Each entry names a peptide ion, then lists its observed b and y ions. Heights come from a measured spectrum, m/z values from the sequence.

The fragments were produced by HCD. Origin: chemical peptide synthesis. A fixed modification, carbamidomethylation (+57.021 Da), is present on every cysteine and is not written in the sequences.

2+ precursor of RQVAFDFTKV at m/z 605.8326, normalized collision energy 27
246.181 23 y2
347.229 8 y3
432.722 8 b7++
455.272 6 b4
483.246 39 b8++
494.297 13 y4
547.293 4 b9++
602.341 7 b5
717.368 43 b6
864.436 36 b7
965.484 100 b8
1093.579 6 b9

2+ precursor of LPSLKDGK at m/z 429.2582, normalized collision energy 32
147.113 4 y1
204.134 26 y2
211.144 6 b2
270.181 1 b5++
280.674 1 y5++
298.176 6 b3
319.161 14 y3
324.190 3 y6++
356.205 1 b7++
372.716 100 y7++
411.260 2 b4
447.256 11 y4
539.355 1 b5
560.340 12 y5
647.372 50 y6
654.382 3 b6
711.404 1 b7
744.425 32 y7

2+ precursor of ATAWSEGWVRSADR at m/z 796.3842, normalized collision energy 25
175.119 100 y1
430.208 6 b4
448.215 9 y4
473.746 54 y8++
646.283 16 b6
674.823 10 y11++
710.342 5 y12++
946.485 10 y8
1144.553 4 b10
1417.650 67 b13
1419.676 18 y12

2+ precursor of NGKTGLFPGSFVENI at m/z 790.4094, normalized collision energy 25
132.102 5 y1
246.145 32 y2
300.167 6 b3
375.187 18 y3
401.214 6 b4
458.236 2 b5
474.256 6 y4
553.785 5 b11++
571.320 31 b6
603.319 12 b12++
621.324 4 y5
667.841 13 b13++
708.356 2 y6
718.388 96 b7
724.862 22 b14++
765.378 5 y7
815.441 4 b8
862.430 100 y8
872.462 4 b9
959.495 8 b10
1009.499 23 y9
1106.563 15 b11
1179.604 2 y11
1205.631 26 b12
1280.652 2 y12
1334.674 22 b13